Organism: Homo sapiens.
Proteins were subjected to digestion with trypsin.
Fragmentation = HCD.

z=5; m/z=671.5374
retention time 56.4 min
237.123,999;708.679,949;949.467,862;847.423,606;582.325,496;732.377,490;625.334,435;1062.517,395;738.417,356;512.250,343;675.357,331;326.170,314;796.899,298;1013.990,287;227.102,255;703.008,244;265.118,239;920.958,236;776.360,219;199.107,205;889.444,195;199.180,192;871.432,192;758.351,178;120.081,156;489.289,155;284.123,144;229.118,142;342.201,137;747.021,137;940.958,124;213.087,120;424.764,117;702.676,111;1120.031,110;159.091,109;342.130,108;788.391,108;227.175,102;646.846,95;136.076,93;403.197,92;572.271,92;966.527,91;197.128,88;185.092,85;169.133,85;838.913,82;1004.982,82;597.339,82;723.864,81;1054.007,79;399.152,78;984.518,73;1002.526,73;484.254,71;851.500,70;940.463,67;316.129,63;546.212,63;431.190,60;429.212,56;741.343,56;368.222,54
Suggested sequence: TYPVEWIIIDPEGFTENGEWEIVHRPAR
Confidence: 99%
PTMs: none
Elemental formula: C155H225N39O45
Precursor error: -0.3 ppm
Cleavages seen: 18 of 27
Neutral mass: 3352.651 Da
Order taken from the database: T1-Y2, P3-W6, V23-R28
Annotated peaks:
237.123,999 = a2;708.679,949 = y18^3;949.467,862 = y16^2;847.423,606 = y14^2;582.325,496 = y9^2;732.377,490 = y12^2;625.334,435 = int(PVEWI);1062.517,395 = y18^2;738.417,356 = int(PVEWII);512.250,343 = int(PVEW);675.357,331 = y11^2;326.170,314 = int(PVE);796.899,298 = y13^2;1013.990,287 = y17^2;227.102,255 = int(PE);703.008,244 = unassigned;265.118,239 = b2;920.958,236 = y15^2;776.360,219 = b6;199.107,205 = int(PE-CO);889.444,195 = b7;199.180,192 = int(II-CO);871.432,192 = b7-H2O;758.351,178 = b6-H2O;120.081,156 = immonium F;489.289,155 = y8^2;284.123,144 = int(PEG);229.118,142 = int(VE);342.201,137 = int(IID);747.021,137 = y19^3;940.958,124 = y16-NH3^2;213.087,120 = int(DP);424.764,117 = y7^2;702.676,111 = unassigned;1120.031,110 = y19^2;159.091,109 = immonium W;342.130,108 = int(DPE);788.391,108 = y13-NH3^2;227.175,102 = int(II);646.846,95 = y10^2;136.076,93 = immonium Y;403.197,92 = unassigned;572.271,92 = b5-H2O;966.527,91 = unassigned;197.128,88 = int(PV);185.092,85 = int(DP-CO);169.133,85 = int(PV-CO);838.913,82 = y14-NH3^2;1004.982,82 = y17-H2O^2;597.339,82 = unassigned;723.864,81 = y12-NH3^2;1054.007,79 = y18-NH3^2;399.152,78 = int(DPEG);984.518,73 = b8-H2O;1002.526,73 = b8;484.254,71 = unassigned;851.500,70 = unassigned;940.463,67 = y16-H2O^2;316.129,63 = int(EW);546.212,63 = unassigned;431.190,60 = int(PEGF);429.212,56 = int(EWI);741.343,56 = unassigned;368.222,54 = y6^2